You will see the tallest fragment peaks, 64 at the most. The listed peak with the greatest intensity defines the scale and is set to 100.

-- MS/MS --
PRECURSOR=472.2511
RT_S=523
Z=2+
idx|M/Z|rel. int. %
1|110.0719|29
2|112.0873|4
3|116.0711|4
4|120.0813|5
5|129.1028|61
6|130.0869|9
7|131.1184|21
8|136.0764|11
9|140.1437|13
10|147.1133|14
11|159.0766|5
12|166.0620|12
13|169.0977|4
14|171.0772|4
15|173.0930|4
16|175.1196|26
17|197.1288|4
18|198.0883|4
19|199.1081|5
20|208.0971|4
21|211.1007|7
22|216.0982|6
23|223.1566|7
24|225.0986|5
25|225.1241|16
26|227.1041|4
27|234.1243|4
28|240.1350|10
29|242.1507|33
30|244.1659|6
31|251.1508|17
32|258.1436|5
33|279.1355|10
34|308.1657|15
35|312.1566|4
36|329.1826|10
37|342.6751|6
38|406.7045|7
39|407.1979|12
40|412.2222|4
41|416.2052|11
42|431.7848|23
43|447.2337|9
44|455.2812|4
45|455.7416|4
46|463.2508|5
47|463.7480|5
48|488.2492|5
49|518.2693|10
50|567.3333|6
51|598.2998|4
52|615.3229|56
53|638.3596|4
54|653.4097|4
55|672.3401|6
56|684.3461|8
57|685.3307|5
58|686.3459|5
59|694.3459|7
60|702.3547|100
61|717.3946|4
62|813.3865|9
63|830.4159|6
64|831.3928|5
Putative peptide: IQSPAGQSR, probability 0.99
Modified residues: none; Molecular formula: C38H66N14O14; Theoretical neutral mass: 942.4883 Da; Intensity explained: 50%; Cleavages seen: 6 of 8; From protein: Cathepsin G (CTSG, P08311); Position in protein: 40-48; Neutral mass: 942.488 Da; Specificity: one end was not made by the enzyme; Order not fixed by the main ion series: G6-S8
Assignments: 112.0873 = imm R-NH3, 169.0977 = PA internal, 175.1196 = y(1), 198.0883 = QS-H2O internal, 216.0982 = QS internal, 225.1241 = b(2)-NH3, 242.1507 = b(2), 308.1657 = y(6)^2+, 312.1566 = b(3)-NH3, 329.1826 = b(3), 342.6751 = y(7)-H2O^2+, 406.7045 = y(8)-H2O^2+, 407.1979 = y(8)-NH3^2+, 447.2337 = y(4), 463.2508 = p-H2O^2+, 463.7480 = p-H2O^2+ iso1, 518.2693 = y(5), 598.2998 = y(6)-NH3, 615.3229 = y(6), 684.3461 = y(7)-H2O, 685.3307 = y(7)-NH3, 702.3547 = y(7), 813.3865 = y(8)-NH3, 830.4159 = y(8)

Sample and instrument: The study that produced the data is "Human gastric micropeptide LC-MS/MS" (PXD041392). The sample under study is from Homo sapiens. The proteins were cleaved with trypsin. Source instrument: Orbitrap Fusion Lumos.